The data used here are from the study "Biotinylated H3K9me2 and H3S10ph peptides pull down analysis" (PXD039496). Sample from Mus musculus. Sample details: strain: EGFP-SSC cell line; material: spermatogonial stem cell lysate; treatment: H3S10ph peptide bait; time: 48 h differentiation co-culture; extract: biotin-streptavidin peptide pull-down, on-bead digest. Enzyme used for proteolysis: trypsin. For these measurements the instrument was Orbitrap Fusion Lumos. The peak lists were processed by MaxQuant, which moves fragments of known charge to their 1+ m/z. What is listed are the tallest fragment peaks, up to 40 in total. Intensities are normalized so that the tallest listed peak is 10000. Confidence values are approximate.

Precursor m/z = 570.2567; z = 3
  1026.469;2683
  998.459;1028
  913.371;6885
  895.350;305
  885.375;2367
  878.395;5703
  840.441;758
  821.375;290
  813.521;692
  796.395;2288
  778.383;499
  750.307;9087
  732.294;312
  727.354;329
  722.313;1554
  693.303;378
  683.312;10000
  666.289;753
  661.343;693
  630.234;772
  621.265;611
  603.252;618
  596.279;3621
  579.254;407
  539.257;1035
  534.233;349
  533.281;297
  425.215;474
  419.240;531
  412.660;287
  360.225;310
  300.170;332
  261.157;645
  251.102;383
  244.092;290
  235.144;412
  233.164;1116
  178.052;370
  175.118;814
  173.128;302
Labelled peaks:
- 175.118: y1 +R
- 425.215: y3 +SY
- 539.257: y4 +N
- 596.279: y5 +G
- 683.312: y6 +S
- 796.395: y7 +L
- 534.233: b4
- 621.265: b5 +S
- 750.307: b6 +E
- 913.371: b7 +Y
- 579.254: y5-NH3
- 666.289: y6-NH3
- 778.383: y7-H2O
- 603.252: b5-H2O
- 732.294: b6-H2O
- 722.313: a6
- 885.375: a7
- 251.102: int. SY
Call: DRDFSEYLSGNSYR
Posterior probability: 0.99
Other possibilities: none close
Bonds covered: 9 of 13
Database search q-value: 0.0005
Precursor neutral mass: 1707.748 Da